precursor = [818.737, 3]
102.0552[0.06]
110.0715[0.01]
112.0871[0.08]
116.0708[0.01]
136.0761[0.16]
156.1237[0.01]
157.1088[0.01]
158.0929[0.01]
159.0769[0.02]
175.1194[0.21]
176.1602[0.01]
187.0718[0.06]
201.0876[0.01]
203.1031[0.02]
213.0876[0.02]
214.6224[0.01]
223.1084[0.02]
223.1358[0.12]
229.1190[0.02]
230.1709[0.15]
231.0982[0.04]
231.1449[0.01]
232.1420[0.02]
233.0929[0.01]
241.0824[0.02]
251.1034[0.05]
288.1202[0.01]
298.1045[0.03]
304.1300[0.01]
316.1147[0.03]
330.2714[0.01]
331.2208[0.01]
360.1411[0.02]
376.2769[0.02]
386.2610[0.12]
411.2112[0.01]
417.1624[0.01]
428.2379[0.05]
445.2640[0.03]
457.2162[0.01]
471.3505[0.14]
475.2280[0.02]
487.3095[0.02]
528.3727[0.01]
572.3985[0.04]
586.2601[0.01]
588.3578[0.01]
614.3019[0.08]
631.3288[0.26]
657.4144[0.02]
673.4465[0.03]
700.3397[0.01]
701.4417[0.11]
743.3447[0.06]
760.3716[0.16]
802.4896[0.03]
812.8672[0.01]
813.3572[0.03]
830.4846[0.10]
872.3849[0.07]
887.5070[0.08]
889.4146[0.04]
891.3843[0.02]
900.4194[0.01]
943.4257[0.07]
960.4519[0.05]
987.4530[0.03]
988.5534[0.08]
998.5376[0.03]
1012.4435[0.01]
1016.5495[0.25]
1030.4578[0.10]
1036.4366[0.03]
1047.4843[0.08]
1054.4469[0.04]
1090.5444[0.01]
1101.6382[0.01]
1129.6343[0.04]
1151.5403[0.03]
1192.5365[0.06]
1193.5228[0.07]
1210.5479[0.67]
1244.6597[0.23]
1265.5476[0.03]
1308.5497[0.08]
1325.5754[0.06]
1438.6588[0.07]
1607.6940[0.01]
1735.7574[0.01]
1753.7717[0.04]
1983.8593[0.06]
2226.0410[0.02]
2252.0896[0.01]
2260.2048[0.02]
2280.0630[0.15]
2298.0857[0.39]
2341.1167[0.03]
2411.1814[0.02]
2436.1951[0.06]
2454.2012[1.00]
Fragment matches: y1 +R (175.1194), y2 +R (331.2208), y3 +N (445.2640), y3²⁺ (223.1358), y5 +GE (631.3288), y6 +E (760.3716), y7 +E (889.4146), y8 +A (960.4519), y9 +S (1047.4843), y10 +Y (1210.5479), y11 +D (1325.5754), y12 +I (1438.6588), y14²⁺ +GE (812.8672), y15 +E (1753.7717), y17 +TE (1983.8593), y18 +K(tmt) (2341.1167), b2 +LK(tmt) (471.3505), b3 +T (572.3985), b4 +E (701.4417), b5 +E (830.4846), b6 +G (887.5070), b7 +E (1016.5495), b8 +I (1129.6343), b9 +D (1244.6597), y1-H2O (157.1088), y1-NH3 (158.0929), y3-NH3 (428.2379), y3-NH3²⁺ (214.6224), y5-NH3 (614.3019), y6-NH3 (743.3447), y7-NH3 (872.3849), y8-NH3 (943.4257), y9-NH3 (1030.4578), y10-H2O (1192.5365), y10-NH3 (1193.5228), y11-NH3 (1308.5497), y14-NH3 (1607.6940), y15-H2O (1735.7574), b7-H2O (998.5376), a4 (673.4465), a5 (802.4896), a7 (988.5534), a8 (1101.6382), precursor (2454.2012), internal SA (159.0769), internal EG (187.0718), internal AE (201.0876), internal TE-CO (203.1031), internal TE-H2O (213.0876), internal YS-CO (223.1084), internal ID (229.1190), internal TE (231.0982), internal YS-H2O (233.0929), internal YS (251.1034), internal SAE (288.1202), internal EEG-H2O (298.1045), internal EEG (316.1147), internal TEE (360.1411), internal TEEG (417.1624), internal GENR (457.2162), internal K(tmt)TE (588.3578), Imm-E (102.0552), Imm-R-NH3 (112.0871), Imm-Y (136.0761), cleaved tag (230.1709)
Candidates:
  LK(tmt)TEEGEIDYSAEEGENRR	high
Mods: a TMT 6/10/11-plex tag on K2 | Theoretical neutral mass: 2453.1873 Da | Share of listed intensity explained: 82% | Cleavages seen: 17 of 18 | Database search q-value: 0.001 | Protein match: Heterogeneous nuclear ribonucleoprotein L-like (HNRNPLL, Q8WVV9) | Position in protein: 25-43 | Taxon: Homo sapiens | Neutral mass: 2453.189 Da

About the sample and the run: Taxon: Homo sapiens. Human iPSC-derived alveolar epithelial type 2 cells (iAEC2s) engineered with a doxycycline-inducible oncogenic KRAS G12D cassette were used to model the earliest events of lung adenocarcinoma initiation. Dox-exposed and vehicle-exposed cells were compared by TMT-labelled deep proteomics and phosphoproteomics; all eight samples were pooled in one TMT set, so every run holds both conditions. Sample details: strain: iPSC line with NKX2-1 GFP and SFTPC tdTomato reporters; material: iPSC-derived alveolar epithelial type 2 cells; genotype: doxycycline-inducible KRAS G12D in AAVS1; extract: whole proteome; tmt mix: doxycycline vs vehicle. Digestion was done with trypsin. The instrument was Q Exactive HF-X. The peak lists were processed by MaxQuant, which moves fragments of known charge to their 1+ m/z.